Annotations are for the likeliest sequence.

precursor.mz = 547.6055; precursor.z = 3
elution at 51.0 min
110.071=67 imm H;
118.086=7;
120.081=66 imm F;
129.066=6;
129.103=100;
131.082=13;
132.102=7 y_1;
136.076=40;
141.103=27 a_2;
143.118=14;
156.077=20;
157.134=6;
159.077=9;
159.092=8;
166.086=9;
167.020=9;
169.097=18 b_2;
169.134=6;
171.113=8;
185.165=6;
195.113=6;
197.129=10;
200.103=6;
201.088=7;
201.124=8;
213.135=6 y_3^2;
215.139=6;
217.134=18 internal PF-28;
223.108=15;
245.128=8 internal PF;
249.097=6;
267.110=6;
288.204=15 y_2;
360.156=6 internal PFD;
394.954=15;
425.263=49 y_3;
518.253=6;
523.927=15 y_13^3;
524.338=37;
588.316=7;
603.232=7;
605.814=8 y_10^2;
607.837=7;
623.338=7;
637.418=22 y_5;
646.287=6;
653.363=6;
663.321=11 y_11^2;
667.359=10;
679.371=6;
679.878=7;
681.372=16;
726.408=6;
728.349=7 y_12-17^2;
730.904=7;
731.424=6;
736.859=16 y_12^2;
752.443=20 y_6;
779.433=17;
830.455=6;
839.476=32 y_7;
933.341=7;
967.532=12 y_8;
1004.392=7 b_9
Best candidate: APFDNEQSDLVHRI
Match probability: 0.99
Other possibilities: none
Modified residues: none | Calculated mass: 1639.7954 Da | Error: -0.5 ppm | Matched intensity: 46% | Source protein: 26S proteasome non-ATPase regulatory subunit 12 (PSMD12, O00232) | Taxon: Homo sapiens

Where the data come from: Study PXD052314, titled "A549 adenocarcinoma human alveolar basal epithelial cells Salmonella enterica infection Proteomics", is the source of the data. The study covers Escherichia coli and Homo sapiens. Recorded for this sample: strain: A549; material: cells. Protease: none. MS instrument: Orbitrap Exploris 480 | fragmentation: HCD.